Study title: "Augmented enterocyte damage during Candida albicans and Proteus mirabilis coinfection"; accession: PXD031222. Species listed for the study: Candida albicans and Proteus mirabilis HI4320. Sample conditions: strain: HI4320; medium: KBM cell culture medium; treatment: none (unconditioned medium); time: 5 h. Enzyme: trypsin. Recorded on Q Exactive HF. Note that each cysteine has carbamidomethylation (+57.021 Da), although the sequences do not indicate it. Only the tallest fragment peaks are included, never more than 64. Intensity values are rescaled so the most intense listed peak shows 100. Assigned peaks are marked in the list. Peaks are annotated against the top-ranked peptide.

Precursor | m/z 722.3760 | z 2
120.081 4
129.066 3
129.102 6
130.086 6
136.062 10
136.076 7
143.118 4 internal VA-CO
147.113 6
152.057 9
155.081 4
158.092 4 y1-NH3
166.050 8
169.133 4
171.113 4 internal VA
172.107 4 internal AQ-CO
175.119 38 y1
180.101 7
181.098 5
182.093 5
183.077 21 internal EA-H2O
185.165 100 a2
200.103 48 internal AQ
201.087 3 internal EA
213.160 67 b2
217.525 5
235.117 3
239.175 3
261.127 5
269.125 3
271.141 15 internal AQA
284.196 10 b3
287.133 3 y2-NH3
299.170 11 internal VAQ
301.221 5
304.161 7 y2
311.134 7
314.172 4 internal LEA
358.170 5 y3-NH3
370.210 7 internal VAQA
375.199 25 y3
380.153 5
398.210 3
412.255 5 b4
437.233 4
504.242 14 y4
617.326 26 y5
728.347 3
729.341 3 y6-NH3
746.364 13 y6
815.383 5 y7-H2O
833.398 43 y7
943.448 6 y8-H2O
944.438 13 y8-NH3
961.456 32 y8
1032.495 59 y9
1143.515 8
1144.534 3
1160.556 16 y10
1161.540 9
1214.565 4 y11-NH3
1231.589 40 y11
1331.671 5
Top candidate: IVAQAQSELEAER
ID confidence: 0.99
Other contenders: none
Modified residues: none; Calculated mass: 1442.7365 Da; Mass error: +0.6 ppm; Explained intensity: 81%; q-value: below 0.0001; From protein: ATP synthase subunit b (atpF, B4F0E3); Position in protein: 101-113; Species: Proteus mirabilis; Neutral mass: 1442.737 Da; Order not shown by the fragments: I1-V2